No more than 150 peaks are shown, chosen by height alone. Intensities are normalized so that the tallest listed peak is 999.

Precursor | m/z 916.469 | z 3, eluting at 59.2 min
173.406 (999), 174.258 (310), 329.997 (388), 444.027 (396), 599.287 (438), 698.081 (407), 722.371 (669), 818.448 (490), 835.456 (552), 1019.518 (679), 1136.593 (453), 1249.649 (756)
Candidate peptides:
1. ALPDLSESSPSVDSLIDSVLTEMTIK | uncertain
Precursor neutral mass: 2746.385 Da
Ions assigned: 722.37 y6, 818.45 y7-17, 835.46 y7, 1136.59 y10, 1249.65 y11

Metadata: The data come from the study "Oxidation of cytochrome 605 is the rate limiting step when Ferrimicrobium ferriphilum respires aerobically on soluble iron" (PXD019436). The sample was taken from Ferrimicrobium acidiphilum DSM 19497. Sample details: strain: DSM 19497; material: cells. Proteolysis was carried out with trypsin. Spectra were acquired by HCD fragmentation; the instrument was Orbitrap Fusion.